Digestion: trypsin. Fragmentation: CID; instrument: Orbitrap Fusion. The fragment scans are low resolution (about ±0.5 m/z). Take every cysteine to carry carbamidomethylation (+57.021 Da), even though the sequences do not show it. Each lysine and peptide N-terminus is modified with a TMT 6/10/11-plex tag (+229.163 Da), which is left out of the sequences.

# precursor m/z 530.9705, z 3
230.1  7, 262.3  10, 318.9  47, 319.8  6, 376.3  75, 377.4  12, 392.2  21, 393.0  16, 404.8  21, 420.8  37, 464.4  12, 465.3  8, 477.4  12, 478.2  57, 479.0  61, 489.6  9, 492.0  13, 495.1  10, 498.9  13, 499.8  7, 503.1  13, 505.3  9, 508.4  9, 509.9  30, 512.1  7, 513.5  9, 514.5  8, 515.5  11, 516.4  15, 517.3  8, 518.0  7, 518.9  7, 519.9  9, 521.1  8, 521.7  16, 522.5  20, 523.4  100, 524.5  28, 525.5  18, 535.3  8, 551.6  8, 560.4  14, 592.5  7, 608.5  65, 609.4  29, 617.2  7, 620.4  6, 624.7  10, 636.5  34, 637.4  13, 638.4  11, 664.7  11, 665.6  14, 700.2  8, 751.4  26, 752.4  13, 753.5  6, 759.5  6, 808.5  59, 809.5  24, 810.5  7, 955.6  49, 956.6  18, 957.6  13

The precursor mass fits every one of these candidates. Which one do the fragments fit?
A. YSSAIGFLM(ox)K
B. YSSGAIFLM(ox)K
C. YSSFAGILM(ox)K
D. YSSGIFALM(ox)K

Candidate A.

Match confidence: high
Ions assigned: 376.3 is y1; 523.4 is y2; 262.3 is y2 2+; 636.5 is y3; 318.9 is y3 2+; 420.8 is y5 2+; 477.4 is y6 2+; 751.4 is b5; 808.5 is b6; 404.8 is b6 2+; 955.6 is b7; 478.2 is b7 2+; 608.5 is b9 2+; 505.3 is y2-H2O; 620.4 is b4-H2O; 377.4 is y1 isotope; 524.5 is y2 isotope; 637.4 is y3 isotope; 752.4 is b5 isotope; 809.5 is b6 isotope; 956.6 is b7 isotope